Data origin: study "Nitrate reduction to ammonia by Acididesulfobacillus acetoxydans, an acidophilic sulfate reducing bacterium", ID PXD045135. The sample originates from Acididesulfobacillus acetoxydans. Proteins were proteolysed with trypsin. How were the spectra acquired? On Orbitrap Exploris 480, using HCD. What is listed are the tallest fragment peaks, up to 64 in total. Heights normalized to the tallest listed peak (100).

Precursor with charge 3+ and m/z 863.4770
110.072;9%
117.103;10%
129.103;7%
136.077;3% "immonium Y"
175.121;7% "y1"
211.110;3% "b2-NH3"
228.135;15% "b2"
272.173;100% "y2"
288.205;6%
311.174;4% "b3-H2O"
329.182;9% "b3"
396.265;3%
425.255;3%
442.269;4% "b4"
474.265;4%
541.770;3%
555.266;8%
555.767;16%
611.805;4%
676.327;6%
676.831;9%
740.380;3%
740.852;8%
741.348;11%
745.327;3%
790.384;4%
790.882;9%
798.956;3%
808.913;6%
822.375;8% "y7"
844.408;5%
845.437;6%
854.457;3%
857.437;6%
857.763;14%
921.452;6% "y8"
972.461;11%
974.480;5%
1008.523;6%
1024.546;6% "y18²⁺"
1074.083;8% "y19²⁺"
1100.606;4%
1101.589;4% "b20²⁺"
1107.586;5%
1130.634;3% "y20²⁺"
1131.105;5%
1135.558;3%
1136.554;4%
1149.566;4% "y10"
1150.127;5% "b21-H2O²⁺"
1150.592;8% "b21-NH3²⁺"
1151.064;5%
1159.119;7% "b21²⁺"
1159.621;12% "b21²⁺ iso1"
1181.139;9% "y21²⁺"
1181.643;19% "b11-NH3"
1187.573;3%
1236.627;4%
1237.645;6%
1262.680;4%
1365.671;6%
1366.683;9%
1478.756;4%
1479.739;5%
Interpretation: VQTIVTELKGEKIDIVNYSADPR (0.90)
Molecular formula: C114H190N30O38; Protein: Transcription termination/antitermination protein NusA (nusA, A0A8S0X0F1); Protein positions: 258-280; Measured neutral mass: 2587.409 Da; Residues the ladder does not order: V1-Q2, T6-I13, D14-I15, N17-A20
Likely co-fragmented peptide: RAGEMEAVQHLEEVYENKGEIR (3+), giving 288.205 (y2), 844.408 (b8), 972.461 (b9), 1008.523 (y8), 1107.586 (y9), 1236.627 (y10), 1365.671 (y11), 1478.756 (y12)